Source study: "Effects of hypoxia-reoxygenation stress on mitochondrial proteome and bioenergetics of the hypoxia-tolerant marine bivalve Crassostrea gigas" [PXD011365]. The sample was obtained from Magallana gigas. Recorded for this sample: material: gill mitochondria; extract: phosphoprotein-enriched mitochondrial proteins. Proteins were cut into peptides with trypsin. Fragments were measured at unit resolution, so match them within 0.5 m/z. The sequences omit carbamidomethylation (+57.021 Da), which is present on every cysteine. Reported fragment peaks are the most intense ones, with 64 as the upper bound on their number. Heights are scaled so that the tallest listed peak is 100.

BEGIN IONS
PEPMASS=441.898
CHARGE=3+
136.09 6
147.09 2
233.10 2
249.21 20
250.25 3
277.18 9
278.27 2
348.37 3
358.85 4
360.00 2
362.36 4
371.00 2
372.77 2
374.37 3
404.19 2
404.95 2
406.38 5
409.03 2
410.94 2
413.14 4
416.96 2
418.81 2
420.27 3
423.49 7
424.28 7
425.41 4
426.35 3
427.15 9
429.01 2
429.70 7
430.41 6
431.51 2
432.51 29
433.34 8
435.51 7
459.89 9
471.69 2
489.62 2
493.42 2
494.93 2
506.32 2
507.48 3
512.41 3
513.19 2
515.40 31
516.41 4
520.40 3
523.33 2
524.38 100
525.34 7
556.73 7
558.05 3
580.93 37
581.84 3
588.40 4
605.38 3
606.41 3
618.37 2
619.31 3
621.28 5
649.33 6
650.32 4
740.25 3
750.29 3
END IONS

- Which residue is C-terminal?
  Lysine [K].

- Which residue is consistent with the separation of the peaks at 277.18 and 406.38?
  Peak-to-peak difference 129.20; matches glutamate (E), residue mass 129.04.

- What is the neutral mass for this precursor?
  It comes to 1322.672 Da, via (m/z − 1.00728) × 3.

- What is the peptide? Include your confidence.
  1. YLESDKDVNIK (prob. 99%)

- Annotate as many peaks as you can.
  374.37 [y_3], 588.40 [y_5], 459.89 [y_8²⁺], 524.38 [y_9²⁺], 580.93 [y_10²⁺], 277.18 [b_2], 406.38 [b_3], 515.40 [y_9-H2O²⁺], 249.21 [a_2]